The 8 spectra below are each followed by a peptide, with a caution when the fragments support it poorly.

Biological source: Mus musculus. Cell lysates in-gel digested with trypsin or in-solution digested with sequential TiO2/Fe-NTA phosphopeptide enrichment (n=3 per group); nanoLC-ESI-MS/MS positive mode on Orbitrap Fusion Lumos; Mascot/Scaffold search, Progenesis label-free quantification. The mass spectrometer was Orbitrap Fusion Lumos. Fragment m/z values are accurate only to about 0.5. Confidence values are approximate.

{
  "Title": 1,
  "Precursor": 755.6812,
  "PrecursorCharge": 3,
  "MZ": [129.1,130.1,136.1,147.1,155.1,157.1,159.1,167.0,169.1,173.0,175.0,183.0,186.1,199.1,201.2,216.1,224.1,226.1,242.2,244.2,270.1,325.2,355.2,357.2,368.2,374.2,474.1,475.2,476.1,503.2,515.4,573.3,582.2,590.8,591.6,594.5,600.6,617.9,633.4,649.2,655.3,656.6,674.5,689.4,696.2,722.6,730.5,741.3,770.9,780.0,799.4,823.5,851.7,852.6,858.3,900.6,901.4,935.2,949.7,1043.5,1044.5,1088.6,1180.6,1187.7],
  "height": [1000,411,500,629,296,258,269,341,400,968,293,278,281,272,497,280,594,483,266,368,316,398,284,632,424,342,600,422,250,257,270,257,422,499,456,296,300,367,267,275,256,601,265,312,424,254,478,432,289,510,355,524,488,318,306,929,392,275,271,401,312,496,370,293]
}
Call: TVS(+79.97)PGSVS(+79.97)PIHGQGQAVENLK (good)
Modified residues: phosphorylation on S3 and phosphorylation on S8 | Monoisotopic mass: 2264.0239 Da | Precursor error: -1.0 ppm | Residues whose order the peaks leave open: T1-V2, P4-S8, P9-I10, G12-Q13, G14-V17, N19-L20
Marked peaks: 129.1 (y1-H2O), 173.0 (a2), 147.1 (y1), 823.5 (y16-H3PO4²⁺ or b16-H2O²⁺), 590.8 (y11²⁺), 201.2 (b2), 696.2 (y13²⁺), 368.2 (b3), 1043.5 (y10), 1180.6 (y11), 374.2 (y3), 270.1 (b3-H3PO4), 1044.5 (y10 isotope), 858.3 (y8), 770.9 (y14-NH3²⁺ or y14-H2O²⁺), 183.0 (b2-H2O), 949.7 (y18²⁺), 633.4 (y18³⁺), 242.2 (y2-H2O), 503.2 (y4), 655.3 (b13-H3PO4²⁺ or y6-H2O)

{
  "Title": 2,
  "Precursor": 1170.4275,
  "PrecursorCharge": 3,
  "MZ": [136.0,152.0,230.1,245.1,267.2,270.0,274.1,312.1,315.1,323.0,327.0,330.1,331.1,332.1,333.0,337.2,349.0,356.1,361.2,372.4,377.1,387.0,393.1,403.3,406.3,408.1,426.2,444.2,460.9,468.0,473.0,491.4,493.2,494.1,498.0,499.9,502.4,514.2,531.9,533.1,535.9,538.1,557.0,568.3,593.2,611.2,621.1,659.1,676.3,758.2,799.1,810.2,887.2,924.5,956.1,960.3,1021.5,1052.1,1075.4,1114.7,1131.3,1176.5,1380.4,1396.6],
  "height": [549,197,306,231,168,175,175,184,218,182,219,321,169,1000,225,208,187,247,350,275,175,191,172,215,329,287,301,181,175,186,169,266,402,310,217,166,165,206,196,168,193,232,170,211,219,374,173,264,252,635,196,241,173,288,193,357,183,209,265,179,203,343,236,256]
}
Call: no confident match

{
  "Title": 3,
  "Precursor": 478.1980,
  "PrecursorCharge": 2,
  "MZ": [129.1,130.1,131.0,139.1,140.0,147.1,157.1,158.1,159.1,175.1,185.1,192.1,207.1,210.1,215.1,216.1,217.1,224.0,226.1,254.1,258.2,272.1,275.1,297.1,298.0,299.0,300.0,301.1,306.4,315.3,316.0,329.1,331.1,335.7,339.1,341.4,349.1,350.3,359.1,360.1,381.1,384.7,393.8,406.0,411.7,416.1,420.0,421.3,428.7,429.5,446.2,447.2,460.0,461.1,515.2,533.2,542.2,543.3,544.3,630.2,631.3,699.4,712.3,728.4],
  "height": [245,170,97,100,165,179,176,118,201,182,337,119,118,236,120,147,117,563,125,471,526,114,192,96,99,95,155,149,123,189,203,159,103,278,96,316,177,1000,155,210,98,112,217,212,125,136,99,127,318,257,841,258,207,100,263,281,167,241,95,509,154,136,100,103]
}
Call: ASS(+79.97)PSPSSR (good); AS(+79.97)SPSPSSR (speculative)
Localization is not certain.
Modified residues: phosphorylation on S3 | Monoisotopic mass: 954.3808 Da | Precursor error: +0.7 ppm | Residues whose order the peaks leave open: A1-S2
Marked peaks (top candidate): 350.3 (y7-H3PO4²⁺), 446.2 (y4), 224.0 (y4²⁺), 630.2 (y6), 533.2 (y5), 447.2 (y4 isotope), 159.1 (b2), 175.1 (y1), 349.1 (y3), 157.1 (y1-H2O), 631.3 (y6 isotope), 699.4 (y7-H3PO4), 298.0 (a3)

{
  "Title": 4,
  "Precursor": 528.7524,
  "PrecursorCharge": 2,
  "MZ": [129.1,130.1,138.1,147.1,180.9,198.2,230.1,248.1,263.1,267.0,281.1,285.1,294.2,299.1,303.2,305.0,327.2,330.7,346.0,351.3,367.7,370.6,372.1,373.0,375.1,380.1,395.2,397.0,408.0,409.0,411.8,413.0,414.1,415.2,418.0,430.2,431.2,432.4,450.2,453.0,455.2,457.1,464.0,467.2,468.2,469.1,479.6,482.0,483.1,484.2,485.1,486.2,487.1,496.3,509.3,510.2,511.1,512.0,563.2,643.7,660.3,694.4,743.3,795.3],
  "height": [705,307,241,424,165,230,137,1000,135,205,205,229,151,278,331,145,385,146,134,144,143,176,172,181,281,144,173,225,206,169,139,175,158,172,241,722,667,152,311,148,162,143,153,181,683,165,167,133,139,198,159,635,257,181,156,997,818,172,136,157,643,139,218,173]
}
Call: KS(+79.97)TPLSDTK (good); KST(+79.97)PLSDTK (speculative)
Localization is not certain.
Modified residues: phosphorylation on S2 | Monoisotopic mass: 1055.4900 Da | Precursor error: +0.2 ppm | Residues whose order the peaks leave open: K1-T3
Marked peaks (top candidate): 248.1 (y2), 129.1 (y1-H2O), 660.3 (y6), 147.1 (y1), 450.2 (y4), 299.1 (b3-H3PO4), 397.0 (b3), 509.3 (b5-H3PO4), 330.7 (y6²⁺), 380.1 (b3-NH3), 694.4 (b6), 230.1 (y2-H2O), 563.2 (y5)

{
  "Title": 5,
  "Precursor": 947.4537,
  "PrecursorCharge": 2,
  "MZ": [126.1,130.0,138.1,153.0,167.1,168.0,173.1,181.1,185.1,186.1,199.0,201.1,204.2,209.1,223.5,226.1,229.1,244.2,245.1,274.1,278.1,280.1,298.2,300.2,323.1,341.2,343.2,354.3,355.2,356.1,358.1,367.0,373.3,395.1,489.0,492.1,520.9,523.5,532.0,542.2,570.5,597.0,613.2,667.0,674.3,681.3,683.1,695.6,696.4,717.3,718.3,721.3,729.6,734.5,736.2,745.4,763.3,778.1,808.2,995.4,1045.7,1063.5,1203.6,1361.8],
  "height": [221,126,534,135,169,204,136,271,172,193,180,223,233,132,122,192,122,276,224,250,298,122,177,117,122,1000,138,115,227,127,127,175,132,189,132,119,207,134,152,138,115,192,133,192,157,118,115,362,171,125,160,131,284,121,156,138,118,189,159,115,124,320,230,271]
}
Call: unknown

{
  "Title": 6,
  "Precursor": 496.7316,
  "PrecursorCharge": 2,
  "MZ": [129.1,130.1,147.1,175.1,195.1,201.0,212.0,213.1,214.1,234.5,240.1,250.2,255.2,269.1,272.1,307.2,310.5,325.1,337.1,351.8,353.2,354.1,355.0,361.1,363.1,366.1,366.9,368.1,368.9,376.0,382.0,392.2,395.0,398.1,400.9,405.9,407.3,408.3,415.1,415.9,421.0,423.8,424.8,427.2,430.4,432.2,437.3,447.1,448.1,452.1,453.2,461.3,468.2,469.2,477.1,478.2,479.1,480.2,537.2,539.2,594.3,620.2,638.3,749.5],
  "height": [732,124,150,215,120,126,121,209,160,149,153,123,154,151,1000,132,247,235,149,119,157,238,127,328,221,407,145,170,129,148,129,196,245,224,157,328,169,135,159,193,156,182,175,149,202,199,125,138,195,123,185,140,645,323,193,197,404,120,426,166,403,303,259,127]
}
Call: GAQTS(+79.97)PVPR (good)
Modified residues: phosphorylation on S5 | Monoisotopic mass: 991.4488 Da | Precursor error: -0.2 ppm | Residues whose order the peaks leave open: G1-A2, Q3-S5, P6-V7
Marked peaks: 272.1 (y2), 129.1 (b2), 468.2 (y4), 537.2 (y5-H3PO4), 638.3 (y6-H3PO4), 175.1 (y1), 353.2 (y3-H2O), 255.2 (y2-NH3), 240.1 (b3-NH3), 427.2 (b5-H3PO4)

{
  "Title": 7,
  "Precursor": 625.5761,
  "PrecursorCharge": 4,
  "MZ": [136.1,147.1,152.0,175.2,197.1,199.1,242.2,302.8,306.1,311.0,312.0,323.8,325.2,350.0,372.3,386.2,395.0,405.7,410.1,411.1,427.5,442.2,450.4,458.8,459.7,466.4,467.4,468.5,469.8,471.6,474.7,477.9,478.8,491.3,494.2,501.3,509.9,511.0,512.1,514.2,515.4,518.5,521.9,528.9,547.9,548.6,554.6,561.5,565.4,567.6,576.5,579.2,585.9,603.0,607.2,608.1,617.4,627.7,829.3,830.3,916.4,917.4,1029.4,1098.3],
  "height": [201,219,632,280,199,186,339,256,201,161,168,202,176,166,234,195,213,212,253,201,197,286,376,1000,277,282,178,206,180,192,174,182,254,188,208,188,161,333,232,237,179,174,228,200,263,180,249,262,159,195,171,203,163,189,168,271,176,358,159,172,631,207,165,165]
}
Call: YRLS(+79.97)TQAESLQLLPGLTHVHR (tentative); YRLST(+79.97)QAESLQLLPGLTHVHR (speculative); YRLSTQAES(+79.97)LQLLPGLTHVHR (speculative)
Localization is not certain.
Marked peaks (top candidate): 458.8 (y8²⁺), 916.4 (y8), 450.4 (b7²⁺), 466.4 (b8-H3PO4²⁺), 175.2 (y1), 917.4 (y8 isotope), 325.2 (y5²⁺), 312.0 (y2), 1098.3 (b9-H2O), 1029.4 (b8 or y9), 509.9 (b9-H3PO4²⁺), 829.3 (b6)

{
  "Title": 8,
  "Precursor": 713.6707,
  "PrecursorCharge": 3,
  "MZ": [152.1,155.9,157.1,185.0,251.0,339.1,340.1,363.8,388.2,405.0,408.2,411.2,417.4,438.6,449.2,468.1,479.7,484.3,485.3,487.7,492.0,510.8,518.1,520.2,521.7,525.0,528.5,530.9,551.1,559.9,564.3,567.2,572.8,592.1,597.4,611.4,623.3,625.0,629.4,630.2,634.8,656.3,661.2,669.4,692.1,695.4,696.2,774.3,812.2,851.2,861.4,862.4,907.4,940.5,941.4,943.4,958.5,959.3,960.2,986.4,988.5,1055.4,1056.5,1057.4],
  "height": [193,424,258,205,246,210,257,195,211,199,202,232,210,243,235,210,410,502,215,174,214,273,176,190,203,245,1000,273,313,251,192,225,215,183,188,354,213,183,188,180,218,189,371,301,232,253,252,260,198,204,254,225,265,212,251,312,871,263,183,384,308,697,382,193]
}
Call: RLS(+79.97)SVSGSTEPPSLDGTSGPK (tentative); RLSS(+79.97)VSGSTEPPSLDGTSGPK (speculative); RLSSVSGS(+79.97)TEPPSLDGTSGPK (speculative); RLSSVSGST(+79.97)EPPSLDGTSGPK (speculative)
Localization is not certain.
Marked peaks (top candidate): 528.5 (y11²⁺), 958.5 (y10), 1055.4 (y11), 479.7 (y10²⁺), 986.4 (b10-H3PO4), 1056.5 (y11 isotope), 661.2 (y7), 669.4 (b7-H3PO4), 959.3 (y10 isotope), 774.3 (y8), 861.4 (y9), 623.3 (b5), 388.2 (y4), 339.1 (b3-H3PO4)